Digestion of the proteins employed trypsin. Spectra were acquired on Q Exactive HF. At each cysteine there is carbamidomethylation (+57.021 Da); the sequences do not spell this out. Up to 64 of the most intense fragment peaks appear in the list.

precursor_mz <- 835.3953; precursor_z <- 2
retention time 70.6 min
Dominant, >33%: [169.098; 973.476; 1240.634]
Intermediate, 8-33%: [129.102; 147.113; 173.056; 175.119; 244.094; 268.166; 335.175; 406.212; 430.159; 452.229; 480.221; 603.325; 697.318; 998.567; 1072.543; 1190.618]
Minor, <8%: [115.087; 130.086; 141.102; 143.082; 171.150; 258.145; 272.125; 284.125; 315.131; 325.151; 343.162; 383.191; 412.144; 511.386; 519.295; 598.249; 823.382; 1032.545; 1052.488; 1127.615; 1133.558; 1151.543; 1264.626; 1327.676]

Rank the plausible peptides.
DGAADPAVPTGDEWIR
Confidence in the match: 0.99

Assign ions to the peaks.
115.087 AA-CO internal, 141.102 PA-CO internal, 143.082 AA internal, 169.098 PA internal, 173.056 b2, 175.119 y1, 244.094 b3, 268.166 PAV internal, 284.125 ADP internal, 315.131 b4, 383.191 DPAV internal, 412.144 b5-H2O, 430.159 b5, 598.249 b7, 603.325 y4, 697.318 b8, 973.476 y8, 1072.543 y9, 1240.634 y11

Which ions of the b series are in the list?
b2, b3, b4, b5, b7 and b8.

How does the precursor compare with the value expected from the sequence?
From the calculated m/z, 835.3945, an error of +1.0 ppm follows.

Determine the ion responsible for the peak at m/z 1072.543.
Ion: y9. m/z: 1072.543. Corresponds to the last 9 residues (VPTGDEWIR), charge 1+.